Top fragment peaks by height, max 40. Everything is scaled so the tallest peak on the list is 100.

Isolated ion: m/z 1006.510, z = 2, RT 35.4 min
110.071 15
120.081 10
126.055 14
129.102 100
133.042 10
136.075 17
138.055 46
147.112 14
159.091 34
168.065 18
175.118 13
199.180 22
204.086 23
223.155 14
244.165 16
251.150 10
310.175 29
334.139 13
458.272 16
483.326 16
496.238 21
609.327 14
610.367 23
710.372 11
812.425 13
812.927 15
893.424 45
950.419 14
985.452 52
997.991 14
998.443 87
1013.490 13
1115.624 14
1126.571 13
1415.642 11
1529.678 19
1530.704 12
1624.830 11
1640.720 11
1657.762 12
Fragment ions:
120.08  Imm-F
129.10  y1-H2O
133.04  Imm-C(cam)
136.08  Imm-Y
147.11  y1
199.18  a2
310.18  y2
483.33  b4
496.24  y4
609.33  y5
893.42  y14²⁺
997.99  p-NH3²⁺
1013.49  y8
1126.57  y9
1415.64  y11
1529.68  y12
1640.72  y13-NH3
1657.76  y13
Interpretation: LIKQNC[+57.0215]ELFEQLGEYK
Estimated confidence: secure, 99%
Mods: carbamidomethylation on C6
Molecular formula: C90H142N22O28S
Calculated monoisotopic mass: 2011.0085 Da
Protein: Albumin (ALB, P02768)
Location: 411-426
Measured neutral mass: 2011.005 Da

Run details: Origin (species): Homo sapiens. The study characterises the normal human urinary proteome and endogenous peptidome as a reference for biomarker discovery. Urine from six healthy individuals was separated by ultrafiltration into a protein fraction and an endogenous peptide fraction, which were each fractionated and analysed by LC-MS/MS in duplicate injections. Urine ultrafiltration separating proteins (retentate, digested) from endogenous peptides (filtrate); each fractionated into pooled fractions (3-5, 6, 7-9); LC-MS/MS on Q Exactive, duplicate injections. Sample conditions: material: urine; clinical group: healthy; extract: protein fraction (ultrafiltration retentate, digested); fraction: fraction 6; method: LC-MS/MS, Q Exactive. Frag. method: HCD.